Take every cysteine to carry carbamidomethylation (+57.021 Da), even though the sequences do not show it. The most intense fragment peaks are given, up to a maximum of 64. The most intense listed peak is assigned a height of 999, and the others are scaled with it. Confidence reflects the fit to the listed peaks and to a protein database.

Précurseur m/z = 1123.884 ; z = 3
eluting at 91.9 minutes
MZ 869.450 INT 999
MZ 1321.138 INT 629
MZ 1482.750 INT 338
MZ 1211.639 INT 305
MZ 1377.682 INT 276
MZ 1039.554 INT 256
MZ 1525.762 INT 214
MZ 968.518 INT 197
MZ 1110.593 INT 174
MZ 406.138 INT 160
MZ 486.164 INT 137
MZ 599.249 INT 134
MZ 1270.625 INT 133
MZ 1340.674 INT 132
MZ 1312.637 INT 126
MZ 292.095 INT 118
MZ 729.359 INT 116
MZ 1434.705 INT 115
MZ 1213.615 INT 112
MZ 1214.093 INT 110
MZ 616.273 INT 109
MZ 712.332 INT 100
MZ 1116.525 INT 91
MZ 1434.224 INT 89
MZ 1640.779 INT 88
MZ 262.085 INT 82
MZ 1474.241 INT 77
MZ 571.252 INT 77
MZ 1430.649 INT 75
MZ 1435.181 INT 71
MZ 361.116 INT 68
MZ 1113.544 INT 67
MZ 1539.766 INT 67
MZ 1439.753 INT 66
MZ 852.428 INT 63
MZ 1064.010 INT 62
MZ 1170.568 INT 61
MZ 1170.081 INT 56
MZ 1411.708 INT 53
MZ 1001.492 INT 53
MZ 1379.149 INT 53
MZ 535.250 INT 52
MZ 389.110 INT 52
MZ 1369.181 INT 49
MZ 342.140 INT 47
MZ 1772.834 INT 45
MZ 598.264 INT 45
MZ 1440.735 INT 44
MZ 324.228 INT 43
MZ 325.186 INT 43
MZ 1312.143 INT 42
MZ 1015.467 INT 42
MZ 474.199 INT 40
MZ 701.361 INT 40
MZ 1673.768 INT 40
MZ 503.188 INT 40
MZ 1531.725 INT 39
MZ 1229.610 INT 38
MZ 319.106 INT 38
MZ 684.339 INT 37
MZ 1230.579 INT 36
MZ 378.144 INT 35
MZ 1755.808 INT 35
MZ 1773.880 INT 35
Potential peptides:
1. SGM[+15.9949]NPLITNSLVNRTDDNAETAAVPSYSFIR (prob. 99%)
Calculated mass: 3368.6307 Da
Bond coverage: 19 of 30
Order taken from the database: S1-M3, N9-S10, N13-T15, P25-R31
Assignments: 262.085 internal M[+15.9949]N; 292.095 b3; 319.106 internal GM[+15.9949]N; 324.228 internal PLI; 325.186 internal NPL; 342.140 b4-CH4SO; 378.144 a4; 389.110 b4-NH3; 406.138 b4; 486.164 b5-NH3; 503.188 b5; 598.264 b6-H2O; 599.249 b6-NH3; 616.273 b6; 701.361 a7; 712.332 b7-NH3; 729.359 b7; 852.428 y7-NH3; 869.450 y7; 968.518 y8; 1015.467 b19++; 1039.554 y9; 1064.010 y19++; 1110.593 y10; 1113.544 y20++; 1170.081 y21++; 1211.639 y11; 1270.625 y23++; 1312.143 y24-H2O++; 1312.637 y24-NH3++; 1321.138 y24++; 1340.674 y12; 1369.181 y25-NH3++; 1377.682 y25++; 1411.708 y13; 1434.224 y26++; 1474.241 y27-NH3++; 1482.750 y27++; 1525.762 y14; 1539.766 y28++; 1640.779 y15; 1755.808 y16

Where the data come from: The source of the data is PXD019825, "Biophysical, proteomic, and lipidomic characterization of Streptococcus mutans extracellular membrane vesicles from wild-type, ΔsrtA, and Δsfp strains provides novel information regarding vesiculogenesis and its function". Source species: Streptococcus mutans serotype C. Experimental condition: material: cytoplasmic membrane; medium: Terleckyj defined medium; genotype: srtA deletion. Proteins were subjected to digestion with trypsin. For these measurements the instrument was Q Exactive HF.